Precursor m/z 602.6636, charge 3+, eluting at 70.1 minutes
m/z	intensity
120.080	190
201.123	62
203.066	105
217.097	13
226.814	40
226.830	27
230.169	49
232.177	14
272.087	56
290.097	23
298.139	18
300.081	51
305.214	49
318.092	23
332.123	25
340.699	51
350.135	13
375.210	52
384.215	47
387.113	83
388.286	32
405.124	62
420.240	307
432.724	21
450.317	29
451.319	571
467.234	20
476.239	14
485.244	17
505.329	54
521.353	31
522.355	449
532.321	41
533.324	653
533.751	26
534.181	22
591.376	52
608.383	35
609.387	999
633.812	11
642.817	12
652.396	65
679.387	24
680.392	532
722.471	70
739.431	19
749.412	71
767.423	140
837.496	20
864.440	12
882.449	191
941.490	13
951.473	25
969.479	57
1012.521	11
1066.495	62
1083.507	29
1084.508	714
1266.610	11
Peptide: [TMTpro]-DIFSDSDISAK[TMTpro] [0.99]
Modified residues: a TMTpro tag on the N-terminus and a TMTpro tag on K11; Calculated mass: 1804.9704 Da; Precursor error: -0.8 ppm; Backbone bonds with an ion: 10 of 10; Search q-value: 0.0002; From protein: DNA-directed RNA polymerase subunit beta (rpoB, Q6MJ09); Location: 1187-1197; Taxon: Bdellovibrio bacteriovorus; Measured neutral mass: 1804.969 Da; Order not fixed by the main ion series: none
Peak labels: 120.08 (imm. F); 201.12 (internal IS); 203.07 (internal SD); 272.09 (internal SDS-H2O); 290.10 (internal SDS); 300.08 (internal DSD-H2O); 305.21 (tag ion); 318.09 (internal DSD); 332.12 (internal FSD-H2O); 350.14 (internal FSD); 405.12 (internal SDSD); 420.24 (b1); 451.32 (y1); 505.33 (a2); 522.36 (y2); 533.32 (b2); 591.38 (y3-H2O); 609.39 (y3); 652.40 (a3); 680.39 (b3); 722.47 (y4); 739.43 (a4); 749.41 (b4-H2O); 767.42 (b4); 837.50 (y5); 864.44 (b5-H2O); 882.45 (b5); 941.49 (a6); 951.47 (b6-H2O); 969.48 (b6); 1066.50 (b7-H2O); 1084.51 (b7); 1266.61 (b9-H2O)

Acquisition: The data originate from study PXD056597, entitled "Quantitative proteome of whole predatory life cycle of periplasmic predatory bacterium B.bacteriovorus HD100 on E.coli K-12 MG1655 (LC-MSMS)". Sample species: Bdellovibrio bacteriovorus HD100. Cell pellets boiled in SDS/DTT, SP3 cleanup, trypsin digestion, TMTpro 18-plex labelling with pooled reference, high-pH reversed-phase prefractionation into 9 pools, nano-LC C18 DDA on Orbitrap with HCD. Recorded for this sample: strain: HD100 and K-12 MG1655; material: cell pellet; genotype: wild type; medium: Ca/HEPES buffer. Proteins were subjected to digestion with trypsin. Acquired on Orbitrap Fusion Lumos.